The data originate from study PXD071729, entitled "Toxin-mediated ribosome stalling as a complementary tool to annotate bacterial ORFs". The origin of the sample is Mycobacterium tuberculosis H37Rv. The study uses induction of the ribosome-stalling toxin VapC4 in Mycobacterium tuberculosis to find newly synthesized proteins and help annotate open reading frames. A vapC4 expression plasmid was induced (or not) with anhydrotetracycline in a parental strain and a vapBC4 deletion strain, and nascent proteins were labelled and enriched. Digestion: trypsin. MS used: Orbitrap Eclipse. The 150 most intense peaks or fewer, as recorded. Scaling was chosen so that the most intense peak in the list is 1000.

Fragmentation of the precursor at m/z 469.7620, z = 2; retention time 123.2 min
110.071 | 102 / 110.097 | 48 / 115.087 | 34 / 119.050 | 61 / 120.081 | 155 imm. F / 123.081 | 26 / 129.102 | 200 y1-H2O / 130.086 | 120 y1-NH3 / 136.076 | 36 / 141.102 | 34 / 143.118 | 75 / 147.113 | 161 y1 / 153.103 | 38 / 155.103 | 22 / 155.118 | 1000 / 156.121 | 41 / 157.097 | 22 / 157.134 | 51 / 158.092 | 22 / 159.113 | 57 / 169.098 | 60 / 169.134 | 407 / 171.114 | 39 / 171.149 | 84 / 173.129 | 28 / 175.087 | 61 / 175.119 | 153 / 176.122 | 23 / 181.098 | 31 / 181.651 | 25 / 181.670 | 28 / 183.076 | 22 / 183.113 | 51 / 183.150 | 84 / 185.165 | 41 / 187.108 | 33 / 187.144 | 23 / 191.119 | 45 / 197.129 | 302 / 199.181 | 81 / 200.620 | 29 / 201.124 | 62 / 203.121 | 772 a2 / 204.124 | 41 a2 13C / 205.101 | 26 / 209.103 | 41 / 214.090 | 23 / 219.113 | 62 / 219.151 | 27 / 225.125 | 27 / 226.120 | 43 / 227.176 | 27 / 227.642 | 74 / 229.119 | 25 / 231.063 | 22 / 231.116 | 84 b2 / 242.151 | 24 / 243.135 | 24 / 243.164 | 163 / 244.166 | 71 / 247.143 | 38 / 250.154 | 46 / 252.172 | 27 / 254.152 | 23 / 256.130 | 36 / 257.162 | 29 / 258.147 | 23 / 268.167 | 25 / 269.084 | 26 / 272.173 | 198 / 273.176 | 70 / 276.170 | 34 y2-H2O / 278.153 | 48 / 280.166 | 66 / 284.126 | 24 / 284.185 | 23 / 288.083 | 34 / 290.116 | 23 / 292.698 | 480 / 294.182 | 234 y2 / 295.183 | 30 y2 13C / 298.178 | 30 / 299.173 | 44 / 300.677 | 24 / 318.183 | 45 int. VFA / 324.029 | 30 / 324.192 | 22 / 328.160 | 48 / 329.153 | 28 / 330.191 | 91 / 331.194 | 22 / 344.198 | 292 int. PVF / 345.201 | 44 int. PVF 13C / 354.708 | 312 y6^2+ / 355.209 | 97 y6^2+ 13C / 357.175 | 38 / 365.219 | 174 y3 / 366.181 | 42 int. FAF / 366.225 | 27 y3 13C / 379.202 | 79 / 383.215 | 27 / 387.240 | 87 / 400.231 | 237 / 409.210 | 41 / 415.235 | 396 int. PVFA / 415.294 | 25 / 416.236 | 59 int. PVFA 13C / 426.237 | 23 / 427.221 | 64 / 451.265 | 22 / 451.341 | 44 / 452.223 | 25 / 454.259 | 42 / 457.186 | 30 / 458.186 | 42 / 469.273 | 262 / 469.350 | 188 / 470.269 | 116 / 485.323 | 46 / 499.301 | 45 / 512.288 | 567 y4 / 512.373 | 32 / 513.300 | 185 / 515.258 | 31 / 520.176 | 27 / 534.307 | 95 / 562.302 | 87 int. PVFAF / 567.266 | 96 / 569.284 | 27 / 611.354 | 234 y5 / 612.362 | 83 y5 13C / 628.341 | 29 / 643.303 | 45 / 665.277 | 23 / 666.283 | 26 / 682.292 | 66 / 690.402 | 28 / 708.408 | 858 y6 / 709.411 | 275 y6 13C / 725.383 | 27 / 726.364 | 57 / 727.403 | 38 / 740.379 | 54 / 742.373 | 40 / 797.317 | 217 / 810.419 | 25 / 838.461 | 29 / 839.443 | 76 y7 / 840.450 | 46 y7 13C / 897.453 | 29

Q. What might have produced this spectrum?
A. VMPVFAFK (prob. 99%)

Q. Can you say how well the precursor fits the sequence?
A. theoretical_mz=469.7620; error=-0.1 ppm.

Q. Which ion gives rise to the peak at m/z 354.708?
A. The signal at m/z 354.708 is annotated y6^2+: the last 6 residues (PVFAFK), charge 2+.